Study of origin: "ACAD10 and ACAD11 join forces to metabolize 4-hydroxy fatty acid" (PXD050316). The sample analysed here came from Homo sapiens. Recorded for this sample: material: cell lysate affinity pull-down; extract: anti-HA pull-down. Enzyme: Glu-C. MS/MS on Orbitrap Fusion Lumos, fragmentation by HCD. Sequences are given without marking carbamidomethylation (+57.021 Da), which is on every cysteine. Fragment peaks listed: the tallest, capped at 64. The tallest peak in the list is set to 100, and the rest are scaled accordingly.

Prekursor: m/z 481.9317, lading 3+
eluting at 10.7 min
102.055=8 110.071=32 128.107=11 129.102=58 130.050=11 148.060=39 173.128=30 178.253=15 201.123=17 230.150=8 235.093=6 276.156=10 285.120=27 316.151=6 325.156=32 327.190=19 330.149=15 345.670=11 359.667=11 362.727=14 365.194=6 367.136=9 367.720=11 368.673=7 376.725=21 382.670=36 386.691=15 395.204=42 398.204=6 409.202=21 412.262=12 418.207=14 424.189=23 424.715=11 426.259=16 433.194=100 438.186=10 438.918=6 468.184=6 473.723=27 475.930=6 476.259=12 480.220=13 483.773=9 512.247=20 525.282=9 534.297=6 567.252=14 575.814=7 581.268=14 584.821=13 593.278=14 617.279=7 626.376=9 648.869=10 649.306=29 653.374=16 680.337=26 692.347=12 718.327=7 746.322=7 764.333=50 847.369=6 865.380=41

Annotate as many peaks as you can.
102.055: immonium E; 130.050: y1-H2O; 148.060: y1; 276.156: y2; 316.151: internal-VDT; 327.190: b5++; 367.720: b6-H2O++; 376.725: b6++; 426.259: b7++; 475.930: precursor-H2O+++; 476.259: precursor-NH3+++; 483.773: b8++; 525.282: b4; 534.297: b9++; 575.814: b10-H2O++; 584.821: b10++; 593.278: y5; 648.869: b11++; 653.374: b5; 692.347: y6

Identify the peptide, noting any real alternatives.
1. (pyro)-QERKKVVDTTKE - high, 99%

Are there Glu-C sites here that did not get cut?
1 (after E2).